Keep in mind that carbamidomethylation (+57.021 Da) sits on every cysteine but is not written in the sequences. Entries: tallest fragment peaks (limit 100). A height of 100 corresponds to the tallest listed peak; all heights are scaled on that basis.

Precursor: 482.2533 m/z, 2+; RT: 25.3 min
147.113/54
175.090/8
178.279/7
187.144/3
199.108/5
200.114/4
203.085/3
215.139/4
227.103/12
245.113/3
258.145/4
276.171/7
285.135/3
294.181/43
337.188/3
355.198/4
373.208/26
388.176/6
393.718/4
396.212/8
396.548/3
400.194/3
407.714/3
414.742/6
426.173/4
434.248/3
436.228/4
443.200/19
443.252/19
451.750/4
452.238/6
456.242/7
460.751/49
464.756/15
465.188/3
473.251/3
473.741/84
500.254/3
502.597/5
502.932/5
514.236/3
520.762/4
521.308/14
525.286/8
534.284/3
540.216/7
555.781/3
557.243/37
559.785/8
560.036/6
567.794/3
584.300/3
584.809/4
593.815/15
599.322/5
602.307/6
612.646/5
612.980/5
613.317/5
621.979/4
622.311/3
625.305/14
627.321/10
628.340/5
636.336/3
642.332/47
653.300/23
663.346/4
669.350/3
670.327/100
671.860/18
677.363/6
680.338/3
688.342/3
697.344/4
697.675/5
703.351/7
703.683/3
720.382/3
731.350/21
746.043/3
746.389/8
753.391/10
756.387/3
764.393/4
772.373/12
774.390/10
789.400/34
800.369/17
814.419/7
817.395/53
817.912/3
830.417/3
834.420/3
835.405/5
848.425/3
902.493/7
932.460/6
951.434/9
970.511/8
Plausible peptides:
#1 [+43.0058]-RQDGGLFK - 0.90
Molecular formula: C41H66N14O13
Theoretical neutral mass: 962.4934 Da
Mass error: -1.4 ppm
Explained intensity: 52%
Bonds covered: 6 of 7
Precursor neutral mass: 962.492 Da
Explained peaks:
147.11	y1
294.18	y2
521.31	y5
636.34	y6
764.39	y7
200.11	b1
443.20	b3
557.24	b5
670.33	b6
817.40	b7
276.17	y2-H2O
746.39	y7-H2O
426.17	b3-NH3
540.22	b5-NH3
653.30	b6-NH3
800.37	b7-NH3
400.19	b7-H2O²⁺
642.33	a6
789.40	a7
473.25	parent-H2O²⁺
473.74	parent-NH3²⁺

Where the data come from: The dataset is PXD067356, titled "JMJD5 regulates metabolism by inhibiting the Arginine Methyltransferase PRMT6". Species listed for the study: Homo sapiens and Mus musculus. Conditions of this sample: genotype: JMJD5 catalytically dead mutant. Proteins were cut into peptides with trypsin. Measured on Orbitrap Fusion Lumos (HCD).